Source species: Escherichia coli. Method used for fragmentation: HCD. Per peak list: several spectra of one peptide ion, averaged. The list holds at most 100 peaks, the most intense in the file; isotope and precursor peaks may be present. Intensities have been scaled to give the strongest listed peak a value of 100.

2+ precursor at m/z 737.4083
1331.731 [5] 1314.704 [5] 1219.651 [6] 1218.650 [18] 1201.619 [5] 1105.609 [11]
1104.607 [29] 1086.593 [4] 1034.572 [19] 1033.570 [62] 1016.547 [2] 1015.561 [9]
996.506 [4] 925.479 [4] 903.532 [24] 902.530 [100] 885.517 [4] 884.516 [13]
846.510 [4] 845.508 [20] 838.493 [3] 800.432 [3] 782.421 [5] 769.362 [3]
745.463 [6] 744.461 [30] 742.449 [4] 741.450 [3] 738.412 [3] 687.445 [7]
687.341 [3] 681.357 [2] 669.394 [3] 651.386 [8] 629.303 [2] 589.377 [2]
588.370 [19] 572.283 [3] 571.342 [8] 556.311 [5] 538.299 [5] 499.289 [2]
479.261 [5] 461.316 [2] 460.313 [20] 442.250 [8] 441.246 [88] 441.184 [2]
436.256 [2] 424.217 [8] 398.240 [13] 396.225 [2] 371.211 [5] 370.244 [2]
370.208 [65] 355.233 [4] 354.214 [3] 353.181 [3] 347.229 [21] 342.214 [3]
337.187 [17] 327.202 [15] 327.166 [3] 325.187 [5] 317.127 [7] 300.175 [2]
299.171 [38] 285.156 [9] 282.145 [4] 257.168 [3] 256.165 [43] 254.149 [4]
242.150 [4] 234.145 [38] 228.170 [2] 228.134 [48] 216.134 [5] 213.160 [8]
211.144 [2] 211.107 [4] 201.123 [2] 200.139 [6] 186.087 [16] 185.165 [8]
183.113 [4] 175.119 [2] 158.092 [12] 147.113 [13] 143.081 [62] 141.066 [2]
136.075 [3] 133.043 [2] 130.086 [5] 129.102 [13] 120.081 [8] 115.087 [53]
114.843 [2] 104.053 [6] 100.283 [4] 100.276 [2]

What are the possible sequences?
(+43.01)-VLNAMGTGVQLLSK (almost certain, 99%)

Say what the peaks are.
{"104.053": "immonium M", "115.087": "a1", "129.102": "y1-H2O", "130.086": "y1-NH3", "143.081": "b1", "147.113": "y1", "158.092": "int NA-CO", "183.113": "int LS-H2O", "186.087": "int NA", "200.139": "int LN-CO", "201.123": "int LS", "216.134": "y2-H2O", "228.134": "int LN", "228.170": "a2", "234.145": "y2", "242.150": "int QL", "256.165": "b2", "257.168": "b2 isotope", "285.156": "int GVQ", "299.171": "int LNA", "300.175": "int LNA isotope", "317.127": "int NAM", "342.214": "a3", "347.229": "y3", "353.181": "b3-NH3", "355.233": "int QLL", "370.208": "b3", "371.211": "b3 isotope", "398.240": "int GVQL", "424.217": "b4-NH3", "441.246": "b4", "442.250": "b4 isotope", "460.313": "y4", "461.316": "y4 isotope", "571.342": "y5-NH3", "572.283": "b5", "588.370": "y5", "589.377": "y5 isotope", "629.303": "b6", "687.445": "y6", "744.461": "y7", "745.463": "y7 isotope", "769.362": "b8-H2O", "845.508": "y8", "846.510": "y8 isotope", "884.516": "y9-H2O", "885.517": "y9-H2O isotope", "902.530": "y9", "903.532": "y9 isotope", "1015.561": "y10-H2O", "1016.547": "y10-NH3", "1033.570": "y10", "1034.572": "y10 isotope", "1086.593": "y11-H2O", "1104.607": "y11", "1105.609": "y11 isotope", "1201.619": "y12-NH3", "1218.650": "y12", "1219.651": "y12 isotope", "1314.704": "y13-NH3", "1331.731": "y13"}

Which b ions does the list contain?
b1, b2, b3, b4, b5 and b6.

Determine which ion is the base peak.
The peak at m/z 902.530 is the ion y9, which here means the last 9 residues (GTGVQLLSK), charge 1+.